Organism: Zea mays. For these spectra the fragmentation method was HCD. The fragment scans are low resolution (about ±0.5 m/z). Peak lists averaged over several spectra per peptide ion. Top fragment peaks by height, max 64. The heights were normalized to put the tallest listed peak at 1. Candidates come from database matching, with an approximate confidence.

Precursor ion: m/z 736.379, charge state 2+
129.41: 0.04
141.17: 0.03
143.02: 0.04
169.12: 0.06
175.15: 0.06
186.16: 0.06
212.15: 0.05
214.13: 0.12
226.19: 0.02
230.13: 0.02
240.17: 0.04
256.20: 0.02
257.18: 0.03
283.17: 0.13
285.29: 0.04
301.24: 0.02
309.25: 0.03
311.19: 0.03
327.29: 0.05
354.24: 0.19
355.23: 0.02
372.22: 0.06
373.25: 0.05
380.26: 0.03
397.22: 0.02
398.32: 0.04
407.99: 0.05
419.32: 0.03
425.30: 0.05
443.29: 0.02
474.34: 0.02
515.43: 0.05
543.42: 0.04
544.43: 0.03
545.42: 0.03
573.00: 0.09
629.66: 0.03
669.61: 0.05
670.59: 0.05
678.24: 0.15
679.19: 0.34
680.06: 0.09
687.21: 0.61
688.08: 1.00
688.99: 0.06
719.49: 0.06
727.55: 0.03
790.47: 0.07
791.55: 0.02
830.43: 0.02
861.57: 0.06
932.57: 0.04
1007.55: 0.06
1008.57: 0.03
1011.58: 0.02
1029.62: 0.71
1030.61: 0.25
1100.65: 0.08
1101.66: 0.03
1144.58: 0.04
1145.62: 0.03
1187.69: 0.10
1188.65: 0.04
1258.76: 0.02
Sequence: AAAASAPAAASSATPTR - 99%
Modified residues: none
Elemental formula: C60H102N20O23
Matched intensity: 40%
Bond coverage: 13 of 16
Annotated peaks: 175.15 y1; 373.25 y3; 474.34 y4; 545.42 y5; 719.49 y7; 790.47 y8; 861.57 y9; 932.57 y10; 1029.62 y11; 515.43 y11++; 1100.65 y12; 1187.69 y13; 1258.76 y14; 143.02 b2; 214.13 b3; 285.29 b4; 372.22 b5; 443.29 b6; 1011.58 y11-H2O; 354.24 b5-H2O; 425.30 b6-H2O; 186.16 a3; 257.18 a4; 727.55 precursor-H2O++; 791.55 y8 M+1; 1030.61 y11 M+1; 1101.66 y12 M+1; 1188.65 y13 M+1